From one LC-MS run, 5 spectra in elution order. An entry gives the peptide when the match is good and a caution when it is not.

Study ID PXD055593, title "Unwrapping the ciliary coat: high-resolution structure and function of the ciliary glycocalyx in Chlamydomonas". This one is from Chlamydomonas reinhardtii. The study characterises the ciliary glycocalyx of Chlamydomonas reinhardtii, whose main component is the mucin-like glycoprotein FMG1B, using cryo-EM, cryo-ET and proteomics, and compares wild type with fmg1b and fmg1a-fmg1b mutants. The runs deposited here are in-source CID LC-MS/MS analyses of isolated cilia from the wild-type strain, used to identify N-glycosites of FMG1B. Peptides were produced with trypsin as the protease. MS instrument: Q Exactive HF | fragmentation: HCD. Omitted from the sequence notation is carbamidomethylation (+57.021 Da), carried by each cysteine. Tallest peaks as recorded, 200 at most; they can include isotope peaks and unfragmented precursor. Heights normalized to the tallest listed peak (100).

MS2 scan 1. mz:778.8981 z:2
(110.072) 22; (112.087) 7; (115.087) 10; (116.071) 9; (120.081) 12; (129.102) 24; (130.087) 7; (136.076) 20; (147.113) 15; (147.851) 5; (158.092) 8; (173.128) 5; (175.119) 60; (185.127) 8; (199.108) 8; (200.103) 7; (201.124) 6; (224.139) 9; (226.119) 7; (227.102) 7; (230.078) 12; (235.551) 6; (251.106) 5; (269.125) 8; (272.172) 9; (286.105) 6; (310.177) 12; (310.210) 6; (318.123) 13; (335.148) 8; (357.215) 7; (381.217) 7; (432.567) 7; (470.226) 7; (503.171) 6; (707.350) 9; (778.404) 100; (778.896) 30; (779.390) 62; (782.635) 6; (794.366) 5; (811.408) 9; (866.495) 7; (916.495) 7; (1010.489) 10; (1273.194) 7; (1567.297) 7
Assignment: PEREEAVQAVICR
Conf.: near certain
Interpreted peaks: 175.119 = y(1) +R | 335.148 = y(2) +C | 916.495 = y(8) | 227.102 = b(2) +PE | 811.408 = b(7) | 470.226 = b(8)²⁺ +Q | 1010.489 = b(9) +A | 158.092 = y(1)-NH3 | 318.123 = y(2)-NH3 | 794.366 = b(7)-NH3 | 199.108 = a(2) | 778.896 = parent²⁺ | 112.087 = immonium R-NH3

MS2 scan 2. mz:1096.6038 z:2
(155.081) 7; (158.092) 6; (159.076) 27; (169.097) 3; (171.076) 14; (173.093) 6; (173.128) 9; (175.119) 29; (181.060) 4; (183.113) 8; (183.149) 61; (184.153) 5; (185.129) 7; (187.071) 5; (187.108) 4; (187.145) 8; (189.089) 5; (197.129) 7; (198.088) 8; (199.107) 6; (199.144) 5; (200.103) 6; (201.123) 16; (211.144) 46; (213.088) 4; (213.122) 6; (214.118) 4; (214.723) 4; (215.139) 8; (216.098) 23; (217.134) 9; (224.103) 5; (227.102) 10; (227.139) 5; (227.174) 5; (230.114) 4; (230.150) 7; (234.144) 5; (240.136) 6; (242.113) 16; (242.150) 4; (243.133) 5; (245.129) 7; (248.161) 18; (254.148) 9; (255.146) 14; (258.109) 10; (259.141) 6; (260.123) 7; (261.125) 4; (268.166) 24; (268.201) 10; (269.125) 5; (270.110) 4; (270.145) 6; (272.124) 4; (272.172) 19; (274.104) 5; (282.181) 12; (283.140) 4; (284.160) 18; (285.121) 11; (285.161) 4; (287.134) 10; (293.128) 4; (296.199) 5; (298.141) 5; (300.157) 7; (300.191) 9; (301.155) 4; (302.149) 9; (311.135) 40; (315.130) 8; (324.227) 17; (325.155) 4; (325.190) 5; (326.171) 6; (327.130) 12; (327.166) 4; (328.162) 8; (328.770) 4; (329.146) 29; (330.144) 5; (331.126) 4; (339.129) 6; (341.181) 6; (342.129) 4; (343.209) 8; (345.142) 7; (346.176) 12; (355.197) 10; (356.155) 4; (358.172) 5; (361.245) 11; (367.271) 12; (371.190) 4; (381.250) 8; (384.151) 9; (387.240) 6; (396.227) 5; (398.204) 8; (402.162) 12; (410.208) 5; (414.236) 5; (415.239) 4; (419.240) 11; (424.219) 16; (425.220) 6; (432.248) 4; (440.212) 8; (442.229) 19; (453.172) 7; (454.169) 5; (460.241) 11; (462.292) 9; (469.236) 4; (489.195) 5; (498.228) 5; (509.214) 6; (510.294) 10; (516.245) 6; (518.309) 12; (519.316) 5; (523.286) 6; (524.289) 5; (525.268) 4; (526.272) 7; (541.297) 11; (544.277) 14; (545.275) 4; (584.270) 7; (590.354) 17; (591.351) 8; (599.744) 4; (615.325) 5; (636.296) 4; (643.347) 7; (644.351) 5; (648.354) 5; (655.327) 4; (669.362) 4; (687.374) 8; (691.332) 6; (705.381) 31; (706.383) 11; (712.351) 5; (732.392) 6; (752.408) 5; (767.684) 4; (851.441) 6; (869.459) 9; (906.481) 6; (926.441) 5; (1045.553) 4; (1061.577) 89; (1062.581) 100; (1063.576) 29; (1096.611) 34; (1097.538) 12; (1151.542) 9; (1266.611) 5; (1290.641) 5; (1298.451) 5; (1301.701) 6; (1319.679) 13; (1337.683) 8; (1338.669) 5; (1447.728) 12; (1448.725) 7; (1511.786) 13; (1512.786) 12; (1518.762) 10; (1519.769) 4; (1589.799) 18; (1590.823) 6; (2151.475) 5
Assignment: GLPILADPEVFGLHANADITK with an M+1 precursor
Conf.: likely
Interpreted peaks: 248.161 = y(2) +TK | 361.245 = y(3) +I | 732.392 = y(7) | 643.347 = y(12)²⁺ | 1511.786 = y(14) +PE | 268.166 = b(3) +GLP | 381.250 = b(4) +I | 230.150 = y(2)-H2O | 851.441 = y(8)-H2O | 1512.786 = y(14) iso1

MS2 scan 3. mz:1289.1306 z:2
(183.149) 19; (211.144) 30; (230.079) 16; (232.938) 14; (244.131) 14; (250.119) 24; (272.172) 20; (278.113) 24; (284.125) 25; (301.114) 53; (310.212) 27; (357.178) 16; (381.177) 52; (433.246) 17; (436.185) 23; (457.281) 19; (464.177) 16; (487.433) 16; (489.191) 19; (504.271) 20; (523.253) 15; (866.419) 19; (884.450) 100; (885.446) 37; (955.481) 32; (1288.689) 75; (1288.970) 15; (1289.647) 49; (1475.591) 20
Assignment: ADNYLENMPIVFVDAPPADAATNK with an M+1 precursor
Conf.: very likely
Interpreted peaks: 433.246 = y(4) | 504.271 = y(5) +A | 884.450 = y(9) | 955.481 = y(10) +A | 301.114 = b(3) +ADN | 464.177 = b(4) +Y | 244.131 = y(2)-NH3 | 866.419 = y(9)-H2O | 436.185 = a(4) | 284.125 = int. DAP | 310.212 = int. PIV | 357.178 = int. LEN | 381.177 = int. DAPP | 457.281 = int. PIVF | 523.253 = int. PPADAA | 885.446 = y(9) iso1

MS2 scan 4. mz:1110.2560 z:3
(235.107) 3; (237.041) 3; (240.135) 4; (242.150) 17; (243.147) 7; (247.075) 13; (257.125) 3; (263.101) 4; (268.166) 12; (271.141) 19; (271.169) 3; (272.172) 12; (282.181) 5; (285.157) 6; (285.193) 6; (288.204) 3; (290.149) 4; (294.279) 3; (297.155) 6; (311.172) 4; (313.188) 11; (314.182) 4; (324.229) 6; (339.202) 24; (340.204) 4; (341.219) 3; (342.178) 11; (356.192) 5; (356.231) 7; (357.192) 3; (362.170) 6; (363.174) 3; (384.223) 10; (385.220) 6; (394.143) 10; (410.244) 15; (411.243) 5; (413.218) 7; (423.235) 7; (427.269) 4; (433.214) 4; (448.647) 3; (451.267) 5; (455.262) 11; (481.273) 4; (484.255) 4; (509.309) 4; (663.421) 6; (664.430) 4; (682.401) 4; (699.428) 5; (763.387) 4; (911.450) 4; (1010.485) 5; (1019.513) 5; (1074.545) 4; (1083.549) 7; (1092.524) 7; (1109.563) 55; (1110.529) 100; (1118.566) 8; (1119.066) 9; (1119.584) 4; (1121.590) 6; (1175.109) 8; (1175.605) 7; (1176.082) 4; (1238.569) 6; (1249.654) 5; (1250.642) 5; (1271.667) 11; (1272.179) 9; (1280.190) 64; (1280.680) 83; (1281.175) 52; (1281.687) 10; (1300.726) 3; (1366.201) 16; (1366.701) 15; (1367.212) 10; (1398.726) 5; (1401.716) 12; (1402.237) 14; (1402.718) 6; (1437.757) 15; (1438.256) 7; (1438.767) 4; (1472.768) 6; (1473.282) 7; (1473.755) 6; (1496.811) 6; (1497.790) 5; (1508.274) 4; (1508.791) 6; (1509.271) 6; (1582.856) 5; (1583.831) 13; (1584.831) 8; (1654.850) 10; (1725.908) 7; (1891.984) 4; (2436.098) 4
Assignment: LGAAAAAAGDPLLAQQSSYLSAASATAAEALSRPR with an M+1 precursor
Conf.: very likely
Interpreted peaks: 272.172 = y(2) +PR | 699.428 = y(6) | 1118.566 = y(22)²⁺ | 1175.109 = y(23)²⁺ +L | 1280.190 = y(25)²⁺ +PL | 1366.201 = y(27)²⁺ +GD | 1401.716 = y(28)²⁺ +A | 1472.768 = y(30)²⁺ +AA | 1508.274 = y(31)²⁺ +A | 242.150 = b(3) +LGA | 313.188 = b(4) +A | 384.223 = b(5) +A | 455.262 = b(6) +A | 682.401 = y(6)-NH3 | 1074.545 = y(21)-NH3²⁺ | 1271.667 = y(25)-NH3²⁺ | 285.193 = a(4) | 356.231 = a(5) | 427.269 = a(6) | 271.141 = int. GAAA | 285.157 = int. AAAA | 324.229 = int. PLL | 1119.066 = y(22)²⁺ iso1 | 1175.605 = y(23)²⁺ iso1 | 1272.179 = y(25)-NH3²⁺ iso1 | 1366.701 = y(27)²⁺ iso1 | 1367.212 = y(27)²⁺ iso2 | 1473.282 = y(30)²⁺ iso1

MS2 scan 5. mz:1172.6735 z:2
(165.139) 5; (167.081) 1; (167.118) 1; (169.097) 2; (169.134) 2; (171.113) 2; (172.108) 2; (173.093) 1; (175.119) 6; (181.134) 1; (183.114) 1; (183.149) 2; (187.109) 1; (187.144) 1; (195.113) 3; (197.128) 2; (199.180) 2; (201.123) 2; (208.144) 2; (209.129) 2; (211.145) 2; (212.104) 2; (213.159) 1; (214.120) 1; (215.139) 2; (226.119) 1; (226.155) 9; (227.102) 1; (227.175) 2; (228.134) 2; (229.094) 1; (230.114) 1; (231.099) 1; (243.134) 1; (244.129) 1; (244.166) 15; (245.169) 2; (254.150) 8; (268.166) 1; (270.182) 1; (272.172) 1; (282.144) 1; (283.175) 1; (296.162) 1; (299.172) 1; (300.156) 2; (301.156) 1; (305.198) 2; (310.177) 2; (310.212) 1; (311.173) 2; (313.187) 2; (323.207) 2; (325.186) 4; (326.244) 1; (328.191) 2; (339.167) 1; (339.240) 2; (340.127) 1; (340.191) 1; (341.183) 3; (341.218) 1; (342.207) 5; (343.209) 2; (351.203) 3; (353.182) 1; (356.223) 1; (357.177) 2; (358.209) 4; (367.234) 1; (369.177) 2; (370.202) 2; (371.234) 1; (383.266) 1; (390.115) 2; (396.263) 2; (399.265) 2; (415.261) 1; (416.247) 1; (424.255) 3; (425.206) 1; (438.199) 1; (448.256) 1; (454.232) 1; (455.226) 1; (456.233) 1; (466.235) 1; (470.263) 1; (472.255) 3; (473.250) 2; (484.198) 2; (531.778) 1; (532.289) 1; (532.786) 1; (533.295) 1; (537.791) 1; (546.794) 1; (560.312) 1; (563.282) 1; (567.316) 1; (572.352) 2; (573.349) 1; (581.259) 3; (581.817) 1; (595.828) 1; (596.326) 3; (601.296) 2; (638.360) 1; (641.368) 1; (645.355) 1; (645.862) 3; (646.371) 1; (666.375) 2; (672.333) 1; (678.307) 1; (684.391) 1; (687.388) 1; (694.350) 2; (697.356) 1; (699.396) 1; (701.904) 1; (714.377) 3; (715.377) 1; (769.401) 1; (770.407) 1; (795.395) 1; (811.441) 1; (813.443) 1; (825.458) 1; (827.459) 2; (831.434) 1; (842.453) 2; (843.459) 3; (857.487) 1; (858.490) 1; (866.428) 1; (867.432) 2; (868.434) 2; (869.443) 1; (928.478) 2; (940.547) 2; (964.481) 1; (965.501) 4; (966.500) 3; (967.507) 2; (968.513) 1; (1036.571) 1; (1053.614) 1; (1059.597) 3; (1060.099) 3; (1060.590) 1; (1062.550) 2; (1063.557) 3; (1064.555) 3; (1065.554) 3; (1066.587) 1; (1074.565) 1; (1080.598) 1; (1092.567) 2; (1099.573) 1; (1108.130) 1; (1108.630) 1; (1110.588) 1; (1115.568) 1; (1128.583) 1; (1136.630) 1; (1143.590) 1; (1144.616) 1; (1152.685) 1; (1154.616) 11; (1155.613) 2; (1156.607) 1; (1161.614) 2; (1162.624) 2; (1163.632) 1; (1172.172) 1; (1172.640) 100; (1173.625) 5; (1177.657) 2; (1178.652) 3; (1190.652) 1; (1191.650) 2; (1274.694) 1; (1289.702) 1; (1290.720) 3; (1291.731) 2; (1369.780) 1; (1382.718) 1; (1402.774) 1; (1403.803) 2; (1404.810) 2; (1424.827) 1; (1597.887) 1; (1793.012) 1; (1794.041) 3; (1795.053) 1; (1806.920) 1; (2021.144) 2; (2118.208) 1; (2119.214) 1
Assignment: KPPPGVDDITAVVIILLENNPK with an M+2 precursor
Conf.: very likely
Interpreted peaks: 244.166 = y(2) +PK | 358.209 = y(3) +N | 472.255 = y(4) +N | 601.296 = y(5) +E | 714.377 = y(6) +L | 827.459 = y(7) +L | 940.547 = y(8) +I | 1053.614 = y(9) +I | 1152.685 = y(10) +V | 226.155 = b(2) +KP | 323.207 = b(3) +P | 1190.652 = b(12) | 595.828 = b(12)²⁺ | 1289.702 = b(13) +V | 645.355 = b(13)²⁺ | 1402.774 = b(14) +I | 701.904 = b(14)²⁺ | 341.183 = y(3)-NH3 | 455.226 = y(4)-NH3 | 697.356 = y(6)-NH3 | 208.144 = b(2)-H2O | 209.129 = b(2)-NH3 | 305.198 = b(3)-H2O | 254.150 = int. PGV | 270.182 = int. AVV | 326.244 = int. VII | 339.167 = int. LEN-H2O | 351.203 = int. PPGV | 357.177 = int. LEN | 369.177 = int. PGVD | 383.266 = int. AVVI | 448.256 = int. PPPGV | 470.263 = int. LLEN | 563.282 = int. PPPGVD | 581.259 = int. PPGVDD | 245.169 = y(2) iso1 | 596.326 = b(12)²⁺ iso1 | 645.862 = b(13)²⁺ iso1 | 715.377 = y(6) iso1 | 1191.650 = b(12) iso1